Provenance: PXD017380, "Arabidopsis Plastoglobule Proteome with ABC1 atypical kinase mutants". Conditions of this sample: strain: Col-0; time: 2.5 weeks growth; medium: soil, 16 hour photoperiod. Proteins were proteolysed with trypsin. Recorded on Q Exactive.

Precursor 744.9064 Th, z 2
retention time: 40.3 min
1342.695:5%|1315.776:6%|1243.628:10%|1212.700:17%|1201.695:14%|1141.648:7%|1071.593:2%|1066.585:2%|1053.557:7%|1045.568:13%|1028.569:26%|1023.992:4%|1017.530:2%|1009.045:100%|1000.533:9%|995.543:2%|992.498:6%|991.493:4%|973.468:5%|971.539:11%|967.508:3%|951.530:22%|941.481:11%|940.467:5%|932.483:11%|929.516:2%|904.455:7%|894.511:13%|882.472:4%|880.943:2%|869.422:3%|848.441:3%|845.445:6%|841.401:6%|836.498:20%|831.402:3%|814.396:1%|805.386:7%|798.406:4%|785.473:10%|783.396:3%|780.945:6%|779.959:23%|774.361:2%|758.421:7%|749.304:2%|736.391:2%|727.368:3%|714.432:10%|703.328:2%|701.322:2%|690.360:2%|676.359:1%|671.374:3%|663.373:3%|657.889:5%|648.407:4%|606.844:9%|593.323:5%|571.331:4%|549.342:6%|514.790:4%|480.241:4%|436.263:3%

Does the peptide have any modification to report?
Yes, oxidation to kynurenine on W10.

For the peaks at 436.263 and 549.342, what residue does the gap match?
The residue matching the gap of 113.079 is leucine or isoleucine (L/I), residue mass 113.084.

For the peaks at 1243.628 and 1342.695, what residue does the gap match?
The two peaks differ by 99.067; this matches valine (V), residue mass 99.068.

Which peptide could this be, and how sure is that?
FEALGWHVIW(kyn)VK
Certainty: probable

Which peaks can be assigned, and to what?
436.263 -> y3 | 514.790 -> y8++ | 549.342 -> y4 | 571.331 -> y9++ | 606.844 -> y10++ | 648.407 -> y5 | 671.374 -> y11++ | 736.391 -> precursor-NH3++ | 785.473 -> y6 | 841.401 -> b7 | 940.467 -> b8 | 971.539 -> y7 | 1028.569 -> y8 | 1053.557 -> b9 | 1141.648 -> y9 | 1212.700 -> y10 | 1243.628 -> b10 | 1342.695 -> b11

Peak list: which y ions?
y3, y4, y5, y6, y7, y8, y9, y10 and y11.

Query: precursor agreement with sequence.
Calculated m/z 744.9035 implies an error of +3.8 ppm.

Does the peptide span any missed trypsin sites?
Missed sites: 0.